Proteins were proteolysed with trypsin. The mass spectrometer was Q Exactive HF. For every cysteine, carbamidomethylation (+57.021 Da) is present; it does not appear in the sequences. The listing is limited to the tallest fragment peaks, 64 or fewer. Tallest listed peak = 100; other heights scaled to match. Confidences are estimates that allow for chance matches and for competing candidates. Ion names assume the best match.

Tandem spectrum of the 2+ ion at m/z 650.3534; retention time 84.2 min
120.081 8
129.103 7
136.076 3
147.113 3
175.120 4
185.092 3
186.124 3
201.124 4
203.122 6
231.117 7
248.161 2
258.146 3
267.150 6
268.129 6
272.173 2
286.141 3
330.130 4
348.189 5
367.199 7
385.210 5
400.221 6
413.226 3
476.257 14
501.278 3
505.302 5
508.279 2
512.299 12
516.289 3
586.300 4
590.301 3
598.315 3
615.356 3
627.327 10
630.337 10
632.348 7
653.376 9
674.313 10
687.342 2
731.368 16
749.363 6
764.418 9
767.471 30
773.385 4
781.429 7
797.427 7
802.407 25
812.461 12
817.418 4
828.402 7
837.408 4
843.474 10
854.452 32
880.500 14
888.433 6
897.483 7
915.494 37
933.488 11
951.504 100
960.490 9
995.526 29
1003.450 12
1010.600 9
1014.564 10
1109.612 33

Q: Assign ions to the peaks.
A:
y1: 175.120
y2: 272.173
y4: 501.278
y6: 731.368
y7: 802.407
y8: 915.494
y9: 1014.564
b2: 185.092
b3: 286.141
b4: 385.210
y8-H2O: 897.483
b3-H2O: 268.129
b4-H2O: 367.199
a3: 258.146

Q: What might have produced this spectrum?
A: [Acetyl]-AATVLATETQPR (0.99)

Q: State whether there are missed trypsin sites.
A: There are none.

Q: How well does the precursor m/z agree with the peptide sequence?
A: Calculation gives m/z 650.3488, hence an error of +7.1 ppm.